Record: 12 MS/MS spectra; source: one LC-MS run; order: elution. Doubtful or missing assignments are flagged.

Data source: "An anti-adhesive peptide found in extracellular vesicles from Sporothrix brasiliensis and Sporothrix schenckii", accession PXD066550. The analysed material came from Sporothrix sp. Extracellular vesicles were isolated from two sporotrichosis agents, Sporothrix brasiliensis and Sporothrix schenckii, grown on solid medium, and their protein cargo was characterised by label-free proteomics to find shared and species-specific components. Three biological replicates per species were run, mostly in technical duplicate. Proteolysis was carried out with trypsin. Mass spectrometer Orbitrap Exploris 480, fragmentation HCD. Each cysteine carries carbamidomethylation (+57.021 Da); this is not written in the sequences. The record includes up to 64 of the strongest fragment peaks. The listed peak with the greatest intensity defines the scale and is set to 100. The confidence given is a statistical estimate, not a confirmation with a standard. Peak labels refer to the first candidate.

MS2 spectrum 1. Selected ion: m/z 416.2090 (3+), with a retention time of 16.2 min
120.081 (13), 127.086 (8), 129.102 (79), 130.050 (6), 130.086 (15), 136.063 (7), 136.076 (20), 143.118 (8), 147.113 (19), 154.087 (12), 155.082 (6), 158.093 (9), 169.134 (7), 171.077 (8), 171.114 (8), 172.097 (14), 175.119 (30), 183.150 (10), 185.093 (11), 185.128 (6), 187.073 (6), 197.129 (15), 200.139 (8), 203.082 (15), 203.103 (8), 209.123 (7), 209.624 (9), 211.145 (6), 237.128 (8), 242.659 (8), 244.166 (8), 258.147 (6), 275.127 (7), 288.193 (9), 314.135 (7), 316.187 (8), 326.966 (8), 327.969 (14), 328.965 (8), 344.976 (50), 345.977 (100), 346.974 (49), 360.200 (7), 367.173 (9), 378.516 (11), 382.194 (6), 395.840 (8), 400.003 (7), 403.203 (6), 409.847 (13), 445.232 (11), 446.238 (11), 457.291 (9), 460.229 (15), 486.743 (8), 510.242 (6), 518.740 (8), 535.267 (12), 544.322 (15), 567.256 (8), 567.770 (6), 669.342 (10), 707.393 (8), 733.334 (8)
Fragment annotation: 129.102: y1-18 | 130.086: y1-17 | 147.113: y1 | 183.150: a2 | 211.145: b2 | 244.166: y2 | 378.516: y10^3 | 457.291: y4 | 486.743: y9-64^2 | 518.740: y9^2 | 544.322: y5
Best candidate: LPTDM[Oxidation]ESGRPK (high, 90%)

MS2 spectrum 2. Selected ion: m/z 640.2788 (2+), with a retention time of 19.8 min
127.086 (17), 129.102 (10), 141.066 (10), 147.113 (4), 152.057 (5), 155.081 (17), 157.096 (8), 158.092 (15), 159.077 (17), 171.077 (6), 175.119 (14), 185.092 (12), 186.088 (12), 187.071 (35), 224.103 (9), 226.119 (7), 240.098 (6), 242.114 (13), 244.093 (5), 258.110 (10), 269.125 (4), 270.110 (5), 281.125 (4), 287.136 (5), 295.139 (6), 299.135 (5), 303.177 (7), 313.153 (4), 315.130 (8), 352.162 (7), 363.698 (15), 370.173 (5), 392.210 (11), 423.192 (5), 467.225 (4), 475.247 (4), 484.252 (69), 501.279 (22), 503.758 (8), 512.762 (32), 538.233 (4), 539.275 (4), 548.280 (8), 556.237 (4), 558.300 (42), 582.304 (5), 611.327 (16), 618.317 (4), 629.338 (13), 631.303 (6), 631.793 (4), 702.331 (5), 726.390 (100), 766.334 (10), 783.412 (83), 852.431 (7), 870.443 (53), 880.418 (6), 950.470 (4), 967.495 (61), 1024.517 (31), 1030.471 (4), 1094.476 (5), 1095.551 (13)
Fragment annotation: 129.102: y1-18 | 147.113: y1 | 158.092: a2 | 186.088: b2 | 423.192: y3 | 702.331: y6-64 | 766.334: y6 | 1030.471: y9-64 | 1094.476: y9
Best candidate: NADNVDEVM[Oxidation]EK (high, 90%)

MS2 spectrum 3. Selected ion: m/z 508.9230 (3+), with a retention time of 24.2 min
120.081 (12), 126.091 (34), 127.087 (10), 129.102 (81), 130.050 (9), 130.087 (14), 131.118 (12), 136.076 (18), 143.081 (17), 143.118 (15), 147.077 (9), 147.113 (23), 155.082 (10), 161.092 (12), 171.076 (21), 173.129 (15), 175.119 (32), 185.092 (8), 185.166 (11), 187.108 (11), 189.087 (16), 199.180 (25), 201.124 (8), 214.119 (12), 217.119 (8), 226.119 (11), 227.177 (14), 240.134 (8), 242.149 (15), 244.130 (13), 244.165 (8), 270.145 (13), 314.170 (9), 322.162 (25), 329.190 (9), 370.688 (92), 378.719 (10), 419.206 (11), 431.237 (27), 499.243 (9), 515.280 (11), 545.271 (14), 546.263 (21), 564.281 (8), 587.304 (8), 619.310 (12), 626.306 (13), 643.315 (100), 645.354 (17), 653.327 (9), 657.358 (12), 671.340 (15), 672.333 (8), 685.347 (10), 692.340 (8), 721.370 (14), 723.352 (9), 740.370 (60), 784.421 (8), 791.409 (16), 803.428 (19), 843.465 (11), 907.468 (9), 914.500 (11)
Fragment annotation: 161.092: a2 | 171.076: b2-18 | 175.119: y1 | 189.087: b2 | 270.145: b3-18 | 419.206: y3 | 545.271: b11-17^2 | 587.304: y11-64^2 | 619.310: y11^2 | 721.370: y6 | 843.465: y8-64 | 907.468: y8 | 914.500: y9-64
Best candidate: STVMQASVSSKPM[Oxidation]R (high, 90%)

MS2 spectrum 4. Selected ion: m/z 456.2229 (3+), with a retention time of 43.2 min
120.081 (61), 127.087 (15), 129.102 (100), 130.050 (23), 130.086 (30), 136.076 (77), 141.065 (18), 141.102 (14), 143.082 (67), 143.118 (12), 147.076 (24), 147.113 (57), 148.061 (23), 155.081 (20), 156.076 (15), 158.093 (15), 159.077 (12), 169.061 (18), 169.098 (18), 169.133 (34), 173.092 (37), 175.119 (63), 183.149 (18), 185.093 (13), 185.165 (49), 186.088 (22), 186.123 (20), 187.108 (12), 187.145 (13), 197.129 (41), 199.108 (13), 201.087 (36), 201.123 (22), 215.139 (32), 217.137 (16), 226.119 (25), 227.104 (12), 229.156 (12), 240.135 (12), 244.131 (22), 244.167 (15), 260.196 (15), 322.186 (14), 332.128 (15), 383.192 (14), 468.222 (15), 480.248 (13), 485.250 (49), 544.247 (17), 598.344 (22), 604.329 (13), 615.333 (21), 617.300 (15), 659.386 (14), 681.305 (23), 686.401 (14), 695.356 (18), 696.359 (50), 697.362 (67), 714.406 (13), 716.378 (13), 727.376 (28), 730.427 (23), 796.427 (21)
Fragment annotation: 129.102: y1-18 | 130.086: y1-17 | 136.076: imm Y | 143.082: b2 | 147.113: y1 | 186.123: a3 | 480.248: y4-64 | 544.247: y4 | 617.300: y5-64 | 681.305: y5 | 716.378: y6-64
Best candidate: AAAEMLVHSYM[Oxidation]K (high, 90%)

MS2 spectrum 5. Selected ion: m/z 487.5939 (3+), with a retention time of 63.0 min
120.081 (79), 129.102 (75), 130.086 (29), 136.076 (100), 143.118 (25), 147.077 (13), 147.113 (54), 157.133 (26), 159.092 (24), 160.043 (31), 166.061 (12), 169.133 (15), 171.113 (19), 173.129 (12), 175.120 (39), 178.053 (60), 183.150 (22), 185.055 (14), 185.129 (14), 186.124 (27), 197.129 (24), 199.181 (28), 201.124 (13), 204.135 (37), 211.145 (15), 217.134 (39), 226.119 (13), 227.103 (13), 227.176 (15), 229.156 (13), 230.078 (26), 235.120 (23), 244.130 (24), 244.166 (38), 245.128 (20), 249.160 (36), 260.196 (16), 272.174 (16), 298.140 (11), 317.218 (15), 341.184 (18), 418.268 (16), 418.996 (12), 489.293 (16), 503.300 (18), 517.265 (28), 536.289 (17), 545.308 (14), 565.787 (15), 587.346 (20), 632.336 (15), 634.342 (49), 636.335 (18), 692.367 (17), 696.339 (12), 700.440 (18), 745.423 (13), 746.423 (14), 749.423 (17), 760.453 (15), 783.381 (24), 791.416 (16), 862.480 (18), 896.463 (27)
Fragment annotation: 129.102: y1-18 | 130.086: y1-17 | 147.113: y1 | 169.133: a2 | 197.129: b2 | 201.124: y4-17^2 | 260.196: y2 | 418.268: y4 | 634.342: y6 | 696.339: b7-18 | 896.463: b9-18
Best candidate: VPVMAESISEGTLK (high, 90%)

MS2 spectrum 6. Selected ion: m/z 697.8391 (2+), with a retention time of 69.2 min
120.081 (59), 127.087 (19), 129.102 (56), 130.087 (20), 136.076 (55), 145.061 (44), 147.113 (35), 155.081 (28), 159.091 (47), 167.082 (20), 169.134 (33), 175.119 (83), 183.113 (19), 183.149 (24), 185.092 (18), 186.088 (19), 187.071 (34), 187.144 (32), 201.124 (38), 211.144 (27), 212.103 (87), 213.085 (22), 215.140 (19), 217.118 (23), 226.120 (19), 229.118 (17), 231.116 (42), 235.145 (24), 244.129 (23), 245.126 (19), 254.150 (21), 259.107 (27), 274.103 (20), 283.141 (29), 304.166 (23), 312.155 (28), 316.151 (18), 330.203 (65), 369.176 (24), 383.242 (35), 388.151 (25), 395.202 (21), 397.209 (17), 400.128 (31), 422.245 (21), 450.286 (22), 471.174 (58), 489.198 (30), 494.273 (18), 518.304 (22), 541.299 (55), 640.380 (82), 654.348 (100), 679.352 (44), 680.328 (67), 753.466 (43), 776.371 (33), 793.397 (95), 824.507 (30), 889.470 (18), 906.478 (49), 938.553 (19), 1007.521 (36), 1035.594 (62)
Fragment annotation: 120.081: imm F | 175.119: y1 | 231.116: a2 | 259.107: b2 | 388.151: b3 | 450.286: y3 | 489.198: b4 | 679.352: y5 | 776.371: y6-17 | 793.397: y6 | 906.478: y7 | 1007.521: y8
Best candidate: [Gln->pyro-Glu]-QFETLNNDFKR (very high, 99%)

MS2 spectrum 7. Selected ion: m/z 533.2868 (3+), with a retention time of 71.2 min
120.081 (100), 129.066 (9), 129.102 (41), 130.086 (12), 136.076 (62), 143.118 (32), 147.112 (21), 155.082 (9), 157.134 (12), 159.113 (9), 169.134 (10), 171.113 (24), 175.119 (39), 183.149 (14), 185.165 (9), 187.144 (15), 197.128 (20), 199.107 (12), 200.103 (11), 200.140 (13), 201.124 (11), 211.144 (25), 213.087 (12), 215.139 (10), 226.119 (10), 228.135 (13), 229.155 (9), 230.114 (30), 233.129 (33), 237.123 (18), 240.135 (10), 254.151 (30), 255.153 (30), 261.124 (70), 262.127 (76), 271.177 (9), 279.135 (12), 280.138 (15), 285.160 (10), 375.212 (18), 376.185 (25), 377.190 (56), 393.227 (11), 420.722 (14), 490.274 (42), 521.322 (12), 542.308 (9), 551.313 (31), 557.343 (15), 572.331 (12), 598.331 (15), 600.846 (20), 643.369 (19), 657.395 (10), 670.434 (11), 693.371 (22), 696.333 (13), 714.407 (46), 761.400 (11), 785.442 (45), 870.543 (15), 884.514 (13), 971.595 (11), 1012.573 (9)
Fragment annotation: 120.081: imm F | 175.119: y1 | 200.103: int. AGA | 228.135: int. VAG | 230.114: a2 | 271.177: y2-17 | 393.227: y7^2 | 542.308: y11^2 | 572.331: y4 | 643.369: y5 | 696.333: b8-18 | 714.407: y6 | 785.442: y7 | 884.514: y8 | 1012.573: y10
Best candidate: QEASVAGAVAAAHFIR (very high, 99%)

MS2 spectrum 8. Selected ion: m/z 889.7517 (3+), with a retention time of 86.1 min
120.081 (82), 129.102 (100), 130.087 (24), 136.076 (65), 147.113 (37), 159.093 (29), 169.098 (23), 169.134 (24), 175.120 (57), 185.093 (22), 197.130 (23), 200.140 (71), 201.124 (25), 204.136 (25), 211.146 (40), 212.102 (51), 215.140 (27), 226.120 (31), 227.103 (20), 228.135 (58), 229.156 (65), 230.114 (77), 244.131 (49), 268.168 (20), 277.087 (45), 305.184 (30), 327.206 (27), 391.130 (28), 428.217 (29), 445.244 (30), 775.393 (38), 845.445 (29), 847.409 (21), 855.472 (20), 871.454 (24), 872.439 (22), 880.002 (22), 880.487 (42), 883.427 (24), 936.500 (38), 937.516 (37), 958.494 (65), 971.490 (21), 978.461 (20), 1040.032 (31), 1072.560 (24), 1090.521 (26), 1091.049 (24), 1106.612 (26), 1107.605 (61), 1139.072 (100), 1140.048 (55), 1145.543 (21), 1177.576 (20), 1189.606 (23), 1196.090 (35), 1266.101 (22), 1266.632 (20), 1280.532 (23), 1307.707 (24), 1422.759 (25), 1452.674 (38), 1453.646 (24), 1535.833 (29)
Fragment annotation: 136.076: imm Y | 159.093: imm W | 175.120: y1 | 277.087: b2 | 391.130: b3 | 871.454: y15^2 | 958.494: y17^2 | 1040.032: y18^2 | 1072.560: y9 | 1139.072: y20^2 | 1196.090: y21^2
Best candidate: M[Oxidation]ENPTYSSVLDRDAPWSDAELVR (high, 90%)

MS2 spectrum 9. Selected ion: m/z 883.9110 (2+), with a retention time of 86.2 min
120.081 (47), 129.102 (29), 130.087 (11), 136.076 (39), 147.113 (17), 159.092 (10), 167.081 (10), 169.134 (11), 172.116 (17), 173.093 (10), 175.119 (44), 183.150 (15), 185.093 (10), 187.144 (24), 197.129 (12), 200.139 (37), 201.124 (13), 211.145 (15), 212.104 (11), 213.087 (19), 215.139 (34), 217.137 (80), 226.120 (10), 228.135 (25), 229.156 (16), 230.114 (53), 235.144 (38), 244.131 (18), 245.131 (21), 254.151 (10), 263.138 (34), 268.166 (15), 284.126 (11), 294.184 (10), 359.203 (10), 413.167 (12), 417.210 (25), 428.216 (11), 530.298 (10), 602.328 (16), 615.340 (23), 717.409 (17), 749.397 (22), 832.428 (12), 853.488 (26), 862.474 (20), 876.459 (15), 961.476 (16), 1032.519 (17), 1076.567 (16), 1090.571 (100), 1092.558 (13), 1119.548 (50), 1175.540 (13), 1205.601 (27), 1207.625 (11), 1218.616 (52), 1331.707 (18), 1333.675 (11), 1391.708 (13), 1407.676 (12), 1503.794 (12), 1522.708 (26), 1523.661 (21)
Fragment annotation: 120.081: imm F | 175.119: y1 | 217.137: a2 | 245.131: b2 | 428.216: int. AQEV | 602.328: y5 | 749.397: y6 | 862.474: y7 | 1090.571: y9 | 1205.601: y10 | 1407.676: y12 | 1522.708: y13
Best candidate: MIDDSDPMLFAQEVR (very high, 99%)

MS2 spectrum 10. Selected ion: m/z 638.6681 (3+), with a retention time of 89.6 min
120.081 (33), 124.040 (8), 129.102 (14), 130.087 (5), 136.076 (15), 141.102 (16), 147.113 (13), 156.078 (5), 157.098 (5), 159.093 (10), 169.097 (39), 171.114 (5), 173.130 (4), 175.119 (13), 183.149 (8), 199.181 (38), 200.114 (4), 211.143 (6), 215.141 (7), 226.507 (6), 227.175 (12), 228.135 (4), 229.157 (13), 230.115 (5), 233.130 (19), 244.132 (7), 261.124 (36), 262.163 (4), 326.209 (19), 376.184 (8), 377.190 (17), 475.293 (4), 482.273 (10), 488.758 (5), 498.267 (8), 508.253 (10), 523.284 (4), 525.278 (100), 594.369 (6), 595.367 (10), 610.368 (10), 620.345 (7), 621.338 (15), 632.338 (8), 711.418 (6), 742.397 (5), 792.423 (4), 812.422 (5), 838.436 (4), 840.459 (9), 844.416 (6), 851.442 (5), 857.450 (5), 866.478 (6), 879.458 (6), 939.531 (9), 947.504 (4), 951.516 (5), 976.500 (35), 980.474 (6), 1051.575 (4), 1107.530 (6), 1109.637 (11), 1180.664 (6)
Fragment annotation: 129.102: y1-18 | 130.087: y1-17 | 147.113: y1 | 199.181: a2 | 227.175: b2 | 475.293: y4 | 711.418: y6 | 840.459: y7 | 844.416: y16^2 | 939.531: y8 | 1109.637: y10 | 1180.664: y11
Best candidate: LLGM[Oxidation]GDMAGLVEHVQSLK (moderate, 65%); or LLGMGDM[Oxidation]AGLVEHVQSLK (very low, 20%)

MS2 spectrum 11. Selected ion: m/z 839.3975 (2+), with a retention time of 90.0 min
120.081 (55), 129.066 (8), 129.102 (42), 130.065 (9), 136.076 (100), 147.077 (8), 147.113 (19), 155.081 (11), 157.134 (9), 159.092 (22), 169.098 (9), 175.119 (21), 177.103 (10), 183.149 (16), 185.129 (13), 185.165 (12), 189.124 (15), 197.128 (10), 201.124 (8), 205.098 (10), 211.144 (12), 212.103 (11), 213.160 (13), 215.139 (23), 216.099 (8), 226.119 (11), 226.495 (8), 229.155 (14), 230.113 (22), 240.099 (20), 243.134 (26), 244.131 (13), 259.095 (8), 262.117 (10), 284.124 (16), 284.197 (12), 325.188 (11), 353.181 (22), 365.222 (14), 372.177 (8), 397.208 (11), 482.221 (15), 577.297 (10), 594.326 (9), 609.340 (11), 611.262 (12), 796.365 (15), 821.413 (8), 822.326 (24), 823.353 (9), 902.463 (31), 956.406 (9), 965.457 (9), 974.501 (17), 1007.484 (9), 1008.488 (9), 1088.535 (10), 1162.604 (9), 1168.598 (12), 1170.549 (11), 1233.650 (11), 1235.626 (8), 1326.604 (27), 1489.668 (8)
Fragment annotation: 136.076: imm Y | 189.124: y2 | 212.103: a2 | 240.099: b2 | 325.188: a3 | 353.181: b3 | 372.177: int. LEE | 482.221: b4 | 611.262: b5 | 1326.604: b11 | 1489.668: b12
Best candidate: [Gln->pyro-Glu]-QQLEESEELKEYLG (high, 90%)

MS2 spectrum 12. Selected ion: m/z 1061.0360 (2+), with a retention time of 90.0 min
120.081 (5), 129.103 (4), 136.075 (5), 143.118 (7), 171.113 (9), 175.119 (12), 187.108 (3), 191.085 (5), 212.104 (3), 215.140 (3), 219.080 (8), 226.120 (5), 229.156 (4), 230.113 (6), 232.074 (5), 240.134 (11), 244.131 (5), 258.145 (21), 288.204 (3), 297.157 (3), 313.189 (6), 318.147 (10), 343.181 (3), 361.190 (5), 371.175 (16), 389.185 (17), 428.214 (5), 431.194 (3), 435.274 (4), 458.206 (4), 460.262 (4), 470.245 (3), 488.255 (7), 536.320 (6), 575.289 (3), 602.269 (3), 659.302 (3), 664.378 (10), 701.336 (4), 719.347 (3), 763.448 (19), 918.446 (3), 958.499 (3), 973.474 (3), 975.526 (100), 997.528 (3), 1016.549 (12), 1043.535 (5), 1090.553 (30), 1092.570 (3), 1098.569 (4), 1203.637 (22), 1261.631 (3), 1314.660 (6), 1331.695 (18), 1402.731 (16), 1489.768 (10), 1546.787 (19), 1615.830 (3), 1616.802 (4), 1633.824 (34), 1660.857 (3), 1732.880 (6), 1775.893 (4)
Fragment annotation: 120.081: imm F | 143.118: a2 | 171.113: b2 | 175.119: y1 | 187.108: int. VS | 191.085: int. SM-28 | 212.104: int. QT-18 | 219.080: int. SM | 226.120: int. VSG-18 | 230.113: int. QT | 240.134: b3-18 | 244.131: int. VSG | 258.145: b3 | 288.204: y2 | 313.189: int. AQL | 318.147: int. VSM | 361.190: a4 | 371.175: b4-18 | 389.185: b4 | 428.214: int. AQLD | 435.274: y3 | 460.262: a5 | 470.245: b5-18 | 488.255: b5 | 536.320: y4 | 575.289: b6 | 664.378: y5 | 701.336: b8-18 | 719.347: b8 | 763.448: y6 | 958.499: y8-17 | 975.526: y8 | 1090.553: y9 | 1203.637: y10 | 1314.660: y11-17 | 1331.695: y11 | 1402.731: y12 | 1489.768: y13 | 1546.787: y14 | 1616.802: y15-17 | 1633.824: y15 | 1732.880: y16
Best candidate: AVSMVSGSAQLDPDVQTFLR (very high, 99%)